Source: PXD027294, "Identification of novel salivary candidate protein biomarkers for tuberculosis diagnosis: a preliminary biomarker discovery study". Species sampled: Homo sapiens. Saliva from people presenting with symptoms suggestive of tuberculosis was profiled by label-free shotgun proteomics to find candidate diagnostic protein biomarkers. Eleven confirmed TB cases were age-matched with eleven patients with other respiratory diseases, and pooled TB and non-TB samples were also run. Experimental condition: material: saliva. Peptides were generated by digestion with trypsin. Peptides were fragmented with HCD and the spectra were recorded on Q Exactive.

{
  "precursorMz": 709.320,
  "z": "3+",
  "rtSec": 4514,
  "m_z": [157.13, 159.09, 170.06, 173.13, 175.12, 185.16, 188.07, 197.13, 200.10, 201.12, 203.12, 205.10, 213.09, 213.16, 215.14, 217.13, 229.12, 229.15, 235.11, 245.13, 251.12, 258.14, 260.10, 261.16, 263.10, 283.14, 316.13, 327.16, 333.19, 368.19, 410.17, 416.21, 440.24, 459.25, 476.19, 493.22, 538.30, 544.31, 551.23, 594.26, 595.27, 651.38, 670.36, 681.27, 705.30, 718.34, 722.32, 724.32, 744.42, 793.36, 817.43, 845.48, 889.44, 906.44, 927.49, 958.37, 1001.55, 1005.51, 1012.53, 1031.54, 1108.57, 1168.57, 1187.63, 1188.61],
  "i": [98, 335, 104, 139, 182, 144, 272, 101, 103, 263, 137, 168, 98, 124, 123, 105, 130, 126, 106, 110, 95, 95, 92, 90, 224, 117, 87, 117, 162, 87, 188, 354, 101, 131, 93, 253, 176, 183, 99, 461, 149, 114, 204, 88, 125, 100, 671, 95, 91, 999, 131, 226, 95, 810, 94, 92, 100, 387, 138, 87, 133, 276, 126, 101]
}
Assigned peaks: 175.12 = y1+; 333.19 = y3+; 493.22 = y4+; 594.26 = y5+; 722.32 = y6+; 793.36 = y7+; 906.44 = y8+; 1005.51 = y9+; 1168.57 = y10+; 263.10 = b2+; 410.17 = b3+; 958.37 = b8+; 476.19 = y4-NH3+; 705.30 = y6-NH3+; 681.27 = b6-H2O+; 235.11 = a2+; 185.16 = VL-CO internal; 200.10 = AQ internal; 213.16 = VL internal; 260.10 = C(cam)V internal
Ranked matches:
  FDFMGTC(cam)VYVLAQTC(cam)GTR 0.99
Modified residues: carbamidomethylation on C7 and carbamidomethylation on C15
Formula: C92H140N24O28S3
Matched intensity: 48%
Bond coverage: 11 of 17
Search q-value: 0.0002
Protein match: IgGFc-binding protein (FCGBP, Q9Y6R7)